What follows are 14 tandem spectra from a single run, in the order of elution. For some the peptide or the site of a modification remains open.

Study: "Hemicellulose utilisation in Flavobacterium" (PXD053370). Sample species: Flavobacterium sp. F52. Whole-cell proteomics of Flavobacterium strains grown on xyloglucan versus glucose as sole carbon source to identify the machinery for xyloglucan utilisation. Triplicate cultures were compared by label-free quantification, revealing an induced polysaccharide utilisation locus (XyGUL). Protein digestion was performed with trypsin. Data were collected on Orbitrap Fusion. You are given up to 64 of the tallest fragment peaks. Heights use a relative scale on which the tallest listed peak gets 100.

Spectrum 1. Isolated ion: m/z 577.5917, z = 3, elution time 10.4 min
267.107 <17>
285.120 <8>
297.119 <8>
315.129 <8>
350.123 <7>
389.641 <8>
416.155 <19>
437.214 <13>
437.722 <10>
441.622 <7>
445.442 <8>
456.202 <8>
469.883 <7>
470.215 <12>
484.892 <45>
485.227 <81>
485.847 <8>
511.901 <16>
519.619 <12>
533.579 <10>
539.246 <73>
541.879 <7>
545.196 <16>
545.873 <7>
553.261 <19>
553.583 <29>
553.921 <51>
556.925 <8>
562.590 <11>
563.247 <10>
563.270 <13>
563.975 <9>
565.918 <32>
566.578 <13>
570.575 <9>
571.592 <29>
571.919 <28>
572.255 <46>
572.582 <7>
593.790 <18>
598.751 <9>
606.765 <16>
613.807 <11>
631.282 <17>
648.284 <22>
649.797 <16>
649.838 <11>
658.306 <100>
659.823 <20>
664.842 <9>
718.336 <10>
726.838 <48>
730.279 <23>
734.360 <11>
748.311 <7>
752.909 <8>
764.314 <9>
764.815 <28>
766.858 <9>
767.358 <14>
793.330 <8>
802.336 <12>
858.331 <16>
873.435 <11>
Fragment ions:
297.119: int(EGQ-H2O)
315.129: int(EGQ)
416.155: b3
437.214: y8++
484.892: y13+++
539.246: y14+++
545.196: b4
571.592: parent-H2O+++
571.919: parent-NH3+++
572.255: parent-NH3+++ isotope
593.790: y11++
606.765: b10++
648.284: y6
649.797: y12-NH3++
658.306: y12++
718.336: y13-NH3++
726.838: y13++
730.279: b6
764.314: b13++
858.331: b7
873.435: y8
Putative IDs:
1. N[Deamidated]YHEGQQPKEEGEGK: 98%
Calculated monoisotopic mass: 1729.7544 Da; Precursor error: -0.6 ppm; Bonds covered: 9 of 14; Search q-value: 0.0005

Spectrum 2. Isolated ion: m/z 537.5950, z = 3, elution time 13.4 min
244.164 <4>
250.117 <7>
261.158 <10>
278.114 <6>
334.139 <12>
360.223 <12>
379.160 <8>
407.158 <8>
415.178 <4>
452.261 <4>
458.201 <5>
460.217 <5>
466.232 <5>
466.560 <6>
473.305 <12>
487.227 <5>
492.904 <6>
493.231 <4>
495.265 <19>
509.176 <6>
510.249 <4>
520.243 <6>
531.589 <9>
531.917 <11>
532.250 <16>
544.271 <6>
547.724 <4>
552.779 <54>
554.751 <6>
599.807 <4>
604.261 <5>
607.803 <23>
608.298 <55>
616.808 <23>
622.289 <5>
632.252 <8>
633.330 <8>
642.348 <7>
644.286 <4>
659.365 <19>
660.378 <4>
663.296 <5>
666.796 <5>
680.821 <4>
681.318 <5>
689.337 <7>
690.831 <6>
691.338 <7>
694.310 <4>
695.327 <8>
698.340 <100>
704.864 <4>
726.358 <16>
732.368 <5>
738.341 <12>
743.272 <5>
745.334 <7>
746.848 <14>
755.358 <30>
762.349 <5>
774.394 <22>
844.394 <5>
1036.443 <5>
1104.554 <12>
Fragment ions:
250.117: int(NY-CO)
261.158: y2
278.114: int(NY)
360.223: y3
379.160: b3
407.158: int(YQN[Deamidated])
415.178: int(DGEI)
473.305: y4
495.265: y9++
531.589: parent-H2O+++
531.917: parent-NH3+++
532.250: parent-NH3+++ isotope
544.271: y10-NH3++
552.779: y10++
607.803: y11-H2O++
608.298: y11-NH3++
616.808: y11++
642.348: y6-NH3
659.365: y6
666.796: b12-H2O++
689.337: y12-H2O++
698.340: y12++
746.848: y13-NH3++
755.358: y13++
774.394: y7
1104.554: y10
Putative IDs:
1. TNYQN[Deamidated]SKDGEIVNK: 99%
Calculated monoisotopic mass: 1609.7584 Da; Precursor error: +3.0 ppm; Bonds covered: 10 of 13; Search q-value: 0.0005

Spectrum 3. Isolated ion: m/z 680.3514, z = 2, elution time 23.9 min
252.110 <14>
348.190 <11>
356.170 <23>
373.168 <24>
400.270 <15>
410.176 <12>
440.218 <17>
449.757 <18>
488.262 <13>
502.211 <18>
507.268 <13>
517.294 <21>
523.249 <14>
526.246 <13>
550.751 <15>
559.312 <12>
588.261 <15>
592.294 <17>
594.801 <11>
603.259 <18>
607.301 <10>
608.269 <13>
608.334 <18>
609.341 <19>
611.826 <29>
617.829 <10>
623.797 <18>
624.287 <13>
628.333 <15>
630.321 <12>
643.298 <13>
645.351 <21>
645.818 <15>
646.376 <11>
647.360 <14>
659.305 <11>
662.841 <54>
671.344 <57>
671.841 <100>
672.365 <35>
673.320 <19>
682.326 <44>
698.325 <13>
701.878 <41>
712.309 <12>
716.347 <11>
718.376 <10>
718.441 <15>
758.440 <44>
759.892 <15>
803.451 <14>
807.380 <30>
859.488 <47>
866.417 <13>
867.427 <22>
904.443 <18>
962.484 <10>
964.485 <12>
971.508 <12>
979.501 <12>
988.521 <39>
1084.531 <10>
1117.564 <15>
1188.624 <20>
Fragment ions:
252.110: b2
608.334: y5
609.341: y5 isotope
671.344: parent-NH3++
671.841: parent-NH3++ isotope
866.417: y7
867.427: y7 isotope
962.484: y8-NH3
979.501: y8
Putative IDs:
1. HNKIEELFNSK as its M+1 isotope: 35%
2. HN[Deamidated]KIEELFNSK: 25%
The 1 Da shift has two readings: isotope or deamidation.

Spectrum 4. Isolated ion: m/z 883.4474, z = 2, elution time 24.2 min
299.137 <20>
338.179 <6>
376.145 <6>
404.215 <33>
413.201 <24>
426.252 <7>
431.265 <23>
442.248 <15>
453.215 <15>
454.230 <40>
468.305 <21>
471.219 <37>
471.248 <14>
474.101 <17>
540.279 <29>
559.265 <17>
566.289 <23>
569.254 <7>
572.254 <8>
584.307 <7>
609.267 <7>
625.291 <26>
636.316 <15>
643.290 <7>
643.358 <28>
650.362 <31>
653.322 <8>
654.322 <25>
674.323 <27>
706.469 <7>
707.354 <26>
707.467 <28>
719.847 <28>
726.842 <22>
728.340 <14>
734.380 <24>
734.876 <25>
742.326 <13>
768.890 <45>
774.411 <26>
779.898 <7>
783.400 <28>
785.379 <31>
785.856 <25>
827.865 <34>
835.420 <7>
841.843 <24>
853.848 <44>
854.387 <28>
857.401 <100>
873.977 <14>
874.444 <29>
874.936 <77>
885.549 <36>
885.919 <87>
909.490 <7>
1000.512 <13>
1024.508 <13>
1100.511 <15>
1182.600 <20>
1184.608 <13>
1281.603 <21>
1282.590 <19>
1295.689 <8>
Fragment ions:
299.137: b3
338.179: y2
453.215: b5-H2O
471.219: b5
566.289: b6-H2O
584.307: b6
650.362: y5
653.322: b7-H2O
654.322: b7-NH3
734.380: y13++
734.876: y13++ isotope
768.890: y14-H2O++
857.401: b9
874.444: parent-H2O++
874.936: parent-NH3++
909.490: y7
1024.508: y8
1182.600: y10
1295.689: y11
Putative IDs:
1. PNSATISADKMNVVYR: 85%
Calculated monoisotopic mass: 1764.8829 Da; Precursor error: -1.5 ppm; Bonds covered: 7 of 15; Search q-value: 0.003

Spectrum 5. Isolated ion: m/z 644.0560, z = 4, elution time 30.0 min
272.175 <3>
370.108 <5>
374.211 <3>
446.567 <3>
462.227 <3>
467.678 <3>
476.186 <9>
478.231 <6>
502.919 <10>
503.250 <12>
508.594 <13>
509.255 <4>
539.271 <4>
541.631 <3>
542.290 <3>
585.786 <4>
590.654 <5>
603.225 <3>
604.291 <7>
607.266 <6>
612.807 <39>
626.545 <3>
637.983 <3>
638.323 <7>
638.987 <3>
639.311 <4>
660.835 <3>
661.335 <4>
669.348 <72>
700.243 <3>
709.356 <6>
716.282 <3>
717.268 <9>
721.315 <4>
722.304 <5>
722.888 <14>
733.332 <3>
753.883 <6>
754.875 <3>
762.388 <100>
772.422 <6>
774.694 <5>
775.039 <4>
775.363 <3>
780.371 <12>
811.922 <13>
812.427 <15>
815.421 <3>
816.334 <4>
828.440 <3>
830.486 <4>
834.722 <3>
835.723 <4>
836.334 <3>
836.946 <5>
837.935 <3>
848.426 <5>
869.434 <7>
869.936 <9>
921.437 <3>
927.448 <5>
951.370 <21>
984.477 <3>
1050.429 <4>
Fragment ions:
446.567: y10+++
467.678: b8-NH3++
476.186: b8++
478.231: b4
508.594: y11+++
539.271: y8++
604.291: y9-NH3++
607.266: b5
612.807: y9++
660.835: y10-NH3++
661.335: y10-NH3++ isotope
669.348: y10++
709.356: y5
721.315: b6
753.883: y11-NH3++
762.388: y11++
780.371: y18+++
811.922: y12++
812.427: y12++ isotope
834.722: y19+++
836.334: b7
869.434: y13++
869.936: y13++ isotope
921.437: y7
951.370: b8
1050.429: b9
Putative IDs:
1. AYKDENN[Deamidated]DVWLFRPDENYKR: 60%
2. AYKDEN[Deamidated]NDVWLFRPDENYKR: 35%
Localization is not certain.

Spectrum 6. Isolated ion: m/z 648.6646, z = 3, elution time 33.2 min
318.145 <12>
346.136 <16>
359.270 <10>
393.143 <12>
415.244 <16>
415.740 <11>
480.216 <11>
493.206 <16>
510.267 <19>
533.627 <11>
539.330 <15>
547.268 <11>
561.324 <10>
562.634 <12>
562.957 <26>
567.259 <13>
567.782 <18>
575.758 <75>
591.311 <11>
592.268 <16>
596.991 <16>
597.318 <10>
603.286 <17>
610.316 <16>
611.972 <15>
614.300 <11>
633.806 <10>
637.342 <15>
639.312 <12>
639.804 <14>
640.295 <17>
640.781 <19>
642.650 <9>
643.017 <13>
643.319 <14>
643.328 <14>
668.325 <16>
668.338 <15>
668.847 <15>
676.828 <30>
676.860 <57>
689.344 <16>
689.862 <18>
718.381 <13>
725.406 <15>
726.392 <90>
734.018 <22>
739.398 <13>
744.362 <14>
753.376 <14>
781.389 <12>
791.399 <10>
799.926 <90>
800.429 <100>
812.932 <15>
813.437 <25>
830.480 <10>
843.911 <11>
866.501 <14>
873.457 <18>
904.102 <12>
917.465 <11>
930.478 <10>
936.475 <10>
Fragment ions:
318.145: a3
346.136: b3
359.270: y3
493.206: b4
592.268: b5
642.650: parent-H2O+++
668.338: y11-NH3++
676.860: y11++
726.392: y12++
791.399: y13-NH3++
799.926: y13++
800.429: y13++ isotope
866.501: y7
873.457: y14++
Putative IDs:
1. [Delta:H(2)C(2)]-DGFFVNDEKHQLEVIK: 35%

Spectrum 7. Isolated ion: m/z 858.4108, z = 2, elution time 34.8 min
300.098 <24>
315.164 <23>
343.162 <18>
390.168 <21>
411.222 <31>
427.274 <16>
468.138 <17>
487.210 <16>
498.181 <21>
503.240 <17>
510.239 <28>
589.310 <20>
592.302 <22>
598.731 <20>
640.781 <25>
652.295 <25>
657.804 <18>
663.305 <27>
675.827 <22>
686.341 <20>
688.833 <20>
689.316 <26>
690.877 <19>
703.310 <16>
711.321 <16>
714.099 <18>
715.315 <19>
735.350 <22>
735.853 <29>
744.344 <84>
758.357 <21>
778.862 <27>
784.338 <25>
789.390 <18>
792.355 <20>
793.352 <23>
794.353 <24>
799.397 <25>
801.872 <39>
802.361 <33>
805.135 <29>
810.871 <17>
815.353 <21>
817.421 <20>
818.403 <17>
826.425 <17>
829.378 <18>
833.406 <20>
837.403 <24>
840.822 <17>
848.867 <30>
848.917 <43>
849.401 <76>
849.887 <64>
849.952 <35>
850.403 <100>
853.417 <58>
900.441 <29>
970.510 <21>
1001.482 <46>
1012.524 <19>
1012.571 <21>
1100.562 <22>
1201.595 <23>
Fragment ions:
315.164: a3
343.162: b3
498.181: b5-NH3
592.302: y10-H2O++
715.315: b7
735.350: y13-H2O++
735.853: y13-NH3++
744.344: y13++
793.352: y14-NH3++
799.397: y6
801.872: y14++
849.401: parent-H2O++
849.887: parent-NH3++
900.441: y7
1001.482: y8
1100.562: y9
1201.595: y10
Putative IDs:
1. IDNN[Deamidated]GTVTTNYFDLK: 80%
2. IDN[Deamidated]NGTVTTNYFDLK: 15%
Localization is not certain.

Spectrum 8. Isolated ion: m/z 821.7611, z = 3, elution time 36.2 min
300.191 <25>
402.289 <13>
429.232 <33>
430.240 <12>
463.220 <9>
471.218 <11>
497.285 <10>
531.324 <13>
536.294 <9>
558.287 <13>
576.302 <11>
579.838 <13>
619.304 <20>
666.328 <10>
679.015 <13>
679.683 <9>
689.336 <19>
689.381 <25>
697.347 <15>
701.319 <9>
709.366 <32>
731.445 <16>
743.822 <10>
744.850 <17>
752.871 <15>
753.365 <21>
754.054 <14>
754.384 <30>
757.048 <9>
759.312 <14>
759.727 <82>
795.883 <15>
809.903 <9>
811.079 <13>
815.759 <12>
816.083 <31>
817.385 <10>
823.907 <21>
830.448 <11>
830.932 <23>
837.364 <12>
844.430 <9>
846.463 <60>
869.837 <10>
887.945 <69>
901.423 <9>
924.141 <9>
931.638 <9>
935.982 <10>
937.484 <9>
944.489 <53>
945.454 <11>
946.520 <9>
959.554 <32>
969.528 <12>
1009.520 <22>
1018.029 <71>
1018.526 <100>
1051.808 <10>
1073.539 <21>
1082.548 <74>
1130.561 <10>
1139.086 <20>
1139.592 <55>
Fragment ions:
300.191: b3
402.289: y3
429.232: b4
471.218: int(NQID)
531.324: y4
558.287: b5-H2O
576.302: b5
689.381: b6
709.366: y12++
731.445: y6
752.871: b13++
759.727: y19+++
815.759: parent-H2O+++
816.083: parent-NH3+++
830.932: y14++
846.463: y7
887.945: y15++
901.423: b8-NH3
935.982: y16-NH3++
944.489: y16++
959.554: y8
1009.520: y17-NH3++
1018.029: y17++
1018.526: y17++ isotope
1073.539: y18-H2O++
1082.548: y18++
1130.561: y19-NH3++
1139.086: y19++
Putative IDs:
1. SVIEFLNN[Deamidated]KSENQIDSLEVRK: 75%
2. SVIEFLN[Deamidated]NKSENQIDSLEVRK: 25%
Localization is not certain.

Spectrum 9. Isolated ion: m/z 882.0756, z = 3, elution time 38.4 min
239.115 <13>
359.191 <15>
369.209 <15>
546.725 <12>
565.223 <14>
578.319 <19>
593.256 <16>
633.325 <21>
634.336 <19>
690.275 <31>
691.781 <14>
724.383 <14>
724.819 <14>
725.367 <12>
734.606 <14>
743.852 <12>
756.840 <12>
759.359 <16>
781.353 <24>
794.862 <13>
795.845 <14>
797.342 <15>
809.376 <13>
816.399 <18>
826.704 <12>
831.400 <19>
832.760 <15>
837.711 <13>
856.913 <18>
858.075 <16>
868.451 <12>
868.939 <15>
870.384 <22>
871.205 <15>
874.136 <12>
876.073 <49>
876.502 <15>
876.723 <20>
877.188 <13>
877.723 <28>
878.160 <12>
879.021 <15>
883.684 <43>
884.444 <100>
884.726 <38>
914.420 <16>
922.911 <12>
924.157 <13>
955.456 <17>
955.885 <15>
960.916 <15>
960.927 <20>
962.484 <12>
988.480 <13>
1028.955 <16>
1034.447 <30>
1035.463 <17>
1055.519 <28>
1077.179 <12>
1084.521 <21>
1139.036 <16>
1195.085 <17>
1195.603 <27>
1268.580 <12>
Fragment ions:
633.325: y11++
690.275: b11++
724.383: y6
797.342: b6
876.073: parent-H2O+++
960.916: b16++
1034.447: b17++
1055.519: y9
Putative IDs:
1. YKENFDHNSEN[Deamidated]PLTETFMISAR: 15%
2. YKENFDHN[Deamidated]SENPLTETFMISAR: 10%
3. YKENFDHNSENPLTETFMISAR as its M+1 isotope: 5%

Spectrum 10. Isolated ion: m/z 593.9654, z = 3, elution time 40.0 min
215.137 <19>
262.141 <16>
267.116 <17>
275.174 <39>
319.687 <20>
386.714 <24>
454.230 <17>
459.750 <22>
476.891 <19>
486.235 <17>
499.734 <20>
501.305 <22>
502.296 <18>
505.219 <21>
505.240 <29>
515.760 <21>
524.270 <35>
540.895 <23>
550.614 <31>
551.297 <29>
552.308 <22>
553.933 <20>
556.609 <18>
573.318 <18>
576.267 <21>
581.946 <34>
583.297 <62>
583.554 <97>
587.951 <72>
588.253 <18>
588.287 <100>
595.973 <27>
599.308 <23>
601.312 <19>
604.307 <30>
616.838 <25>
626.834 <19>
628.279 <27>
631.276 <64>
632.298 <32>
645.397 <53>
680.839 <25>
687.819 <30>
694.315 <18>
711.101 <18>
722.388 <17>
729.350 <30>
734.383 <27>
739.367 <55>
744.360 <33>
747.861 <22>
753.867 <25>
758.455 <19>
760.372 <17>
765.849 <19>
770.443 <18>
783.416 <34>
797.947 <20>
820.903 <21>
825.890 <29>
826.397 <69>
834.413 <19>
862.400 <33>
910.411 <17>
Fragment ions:
319.687: b5-NH3++
501.305: b4-NH3
587.951: parent-NH3+++
588.287: b9++
604.307: y4
631.276: y9++
687.819: y10++
744.360: y11++
825.890: y12++
826.397: y12++ isotope
862.400: y6
Putative IDs:
1. KYIIHDFEEYFFK as its M+1 isotope: 99%
Calculated monoisotopic mass: 1777.8716 Da; Bonds covered: 6 of 12; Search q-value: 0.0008

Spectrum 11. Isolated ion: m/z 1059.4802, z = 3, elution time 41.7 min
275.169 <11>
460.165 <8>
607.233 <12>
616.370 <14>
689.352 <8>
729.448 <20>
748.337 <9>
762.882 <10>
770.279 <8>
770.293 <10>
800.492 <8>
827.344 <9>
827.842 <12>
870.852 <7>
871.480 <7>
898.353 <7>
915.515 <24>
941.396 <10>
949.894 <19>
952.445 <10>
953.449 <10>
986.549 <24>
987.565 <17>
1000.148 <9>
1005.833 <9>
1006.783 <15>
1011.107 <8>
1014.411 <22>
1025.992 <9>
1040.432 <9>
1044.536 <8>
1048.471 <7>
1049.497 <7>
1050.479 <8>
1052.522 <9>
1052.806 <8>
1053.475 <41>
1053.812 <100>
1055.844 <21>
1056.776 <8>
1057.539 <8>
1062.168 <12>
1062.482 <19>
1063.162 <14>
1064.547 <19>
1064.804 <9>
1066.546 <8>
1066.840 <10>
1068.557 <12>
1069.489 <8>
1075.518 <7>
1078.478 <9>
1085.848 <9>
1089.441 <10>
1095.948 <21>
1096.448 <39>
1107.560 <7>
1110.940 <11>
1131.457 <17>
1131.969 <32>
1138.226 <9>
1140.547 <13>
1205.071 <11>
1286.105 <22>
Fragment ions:
275.169: y2
460.165: b5
607.233: b6
616.370: y5
729.448: y6
770.293: b7
800.492: y7
827.344: b14++
827.842: b14++ isotope
870.852: b15++
898.353: b8
915.515: y8
941.396: b17-NH3++
949.894: b17++
952.445: y17++
986.549: y9
1006.783: y26+++
1014.411: b18++
1025.992: y18++
1053.475: parent-H2O+++
1053.812: parent-NH3+++
1095.948: b19++
1096.448: b19++ isotope
1131.457: b20++
Putative IDs:
1. SAADDFYQDIFHENSGTEYAN[Deamidated]AIELVQK: 98%
Calculated monoisotopic mass: 3175.4258 Da; Precursor error: -2.2 ppm; Bonds covered: 17 of 27; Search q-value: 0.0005

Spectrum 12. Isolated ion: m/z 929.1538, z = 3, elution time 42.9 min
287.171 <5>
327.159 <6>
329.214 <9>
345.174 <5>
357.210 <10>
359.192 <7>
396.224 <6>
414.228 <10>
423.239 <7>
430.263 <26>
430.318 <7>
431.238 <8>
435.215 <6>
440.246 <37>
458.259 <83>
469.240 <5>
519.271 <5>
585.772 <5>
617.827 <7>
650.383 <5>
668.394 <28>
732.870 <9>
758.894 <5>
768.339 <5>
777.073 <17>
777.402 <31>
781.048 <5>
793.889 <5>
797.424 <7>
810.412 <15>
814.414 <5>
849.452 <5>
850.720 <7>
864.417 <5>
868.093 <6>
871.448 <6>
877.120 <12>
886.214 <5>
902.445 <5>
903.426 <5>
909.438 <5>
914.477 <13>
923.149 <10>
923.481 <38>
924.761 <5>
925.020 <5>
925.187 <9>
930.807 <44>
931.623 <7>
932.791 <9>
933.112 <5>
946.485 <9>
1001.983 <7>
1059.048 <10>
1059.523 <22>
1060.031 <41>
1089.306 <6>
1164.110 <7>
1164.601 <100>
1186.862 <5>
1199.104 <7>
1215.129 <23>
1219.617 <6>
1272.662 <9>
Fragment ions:
329.214: a4
357.210: b4
359.192: int(TEK)
430.263: a5
440.246: b5-H2O
458.259: b5
519.271: y5
617.827: b12-H2O++
650.383: b7-H2O
668.394: b7
732.870: b14++
758.894: y14-NH3++
814.414: b15++
877.120: y24+++
923.149: parent-H2O+++
923.481: parent-NH3+++
946.485: y17++
1001.983: y18-H2O++
1059.523: y19++
1060.031: y19++ isotope
1164.601: y21++
1215.129: y22++
Putative IDs:
1. GVSLTPLPETEKPN[Deamidated]YIQGLIDDAVSK: 60%

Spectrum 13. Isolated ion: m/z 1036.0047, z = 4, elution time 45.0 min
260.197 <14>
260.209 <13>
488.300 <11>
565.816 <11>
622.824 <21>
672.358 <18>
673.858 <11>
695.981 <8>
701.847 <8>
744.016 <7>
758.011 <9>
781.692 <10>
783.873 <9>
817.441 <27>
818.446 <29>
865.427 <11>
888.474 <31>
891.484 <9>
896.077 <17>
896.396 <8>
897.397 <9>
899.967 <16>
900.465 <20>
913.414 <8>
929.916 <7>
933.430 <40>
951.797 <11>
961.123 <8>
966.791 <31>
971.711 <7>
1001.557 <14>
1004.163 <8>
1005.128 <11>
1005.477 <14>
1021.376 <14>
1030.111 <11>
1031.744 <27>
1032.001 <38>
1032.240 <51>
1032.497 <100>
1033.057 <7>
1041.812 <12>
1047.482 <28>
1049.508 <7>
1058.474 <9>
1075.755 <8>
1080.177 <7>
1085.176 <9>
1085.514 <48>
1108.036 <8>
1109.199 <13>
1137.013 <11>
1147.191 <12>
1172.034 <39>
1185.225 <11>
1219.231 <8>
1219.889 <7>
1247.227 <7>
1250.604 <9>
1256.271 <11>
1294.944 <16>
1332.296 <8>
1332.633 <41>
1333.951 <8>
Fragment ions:
260.197: y2
488.300: y4
622.824: y11++
672.358: y12++
695.981: b17+++
701.847: b12++
758.011: b18+++
781.692: b19+++
817.441: y7
888.474: y8
899.967: y16++
900.465: y16++ isotope
933.430: b23+++
1001.557: y9
1031.744: parent-NH3++++
1032.001: parent-NH3++++ isotope
1047.482: b26+++
1085.176: b27+++
1172.034: b19++
1256.271: b32+++
1332.296: b34+++
Putative IDs:
1. TLRPYDDKGNLEYYQN[Deamidated]NWAPMNIVNELANNTLDIK: 25%
2. TLRPYDDKGNLEYYQNN[Deamidated]WAPMNIVNELANNTLDIK: 20%
3. TLRPYDDKGN[Deamidated]LEYYQNNWAPMNIVNELANNTLDIK: 20%
Localization is not certain.

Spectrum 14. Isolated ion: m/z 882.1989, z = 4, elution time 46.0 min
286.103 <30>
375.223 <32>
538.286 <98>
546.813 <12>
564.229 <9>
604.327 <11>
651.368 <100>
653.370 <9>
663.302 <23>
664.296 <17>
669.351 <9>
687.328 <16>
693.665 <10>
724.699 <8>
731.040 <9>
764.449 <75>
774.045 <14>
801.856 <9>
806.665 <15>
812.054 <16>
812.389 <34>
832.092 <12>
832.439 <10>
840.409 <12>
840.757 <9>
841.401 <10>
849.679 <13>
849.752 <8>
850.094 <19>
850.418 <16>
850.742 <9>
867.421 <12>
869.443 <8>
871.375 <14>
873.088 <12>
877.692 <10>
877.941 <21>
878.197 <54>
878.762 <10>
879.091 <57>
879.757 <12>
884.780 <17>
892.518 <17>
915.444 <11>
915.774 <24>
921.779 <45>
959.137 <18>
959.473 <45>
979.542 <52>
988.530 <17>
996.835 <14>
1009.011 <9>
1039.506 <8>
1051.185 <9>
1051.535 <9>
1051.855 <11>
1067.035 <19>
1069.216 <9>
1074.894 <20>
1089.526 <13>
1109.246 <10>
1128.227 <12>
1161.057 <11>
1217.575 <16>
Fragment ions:
286.103: b3-H2O
375.223: y3
538.286: y4
546.813: y9++
564.229: b5
604.327: y10++
651.368: y5
663.302: b6
764.449: y6
812.054: b22+++
812.389: b22+++ isotope
849.752: b23+++
850.094: b23+++ isotope
877.692: parent-H2O++++
877.941: parent-NH3++++
878.197: parent-NH3++++ isotope
878.762: b24+++
892.518: y7
959.137: b26+++
959.473: b26+++ isotope
979.542: y8
996.835: b27+++
1051.185: b28+++
1074.894: y28+++
1089.526: b29+++
1217.575: b22++
Putative IDs:
1. N[Deamidated]STPYVGLISPPPHHDIYSIEDLSQLIYDLK: 90%
Calculated monoisotopic mass: 3524.7715 Da; Precursor error: -1.4 ppm; Bonds covered: 12 of 30; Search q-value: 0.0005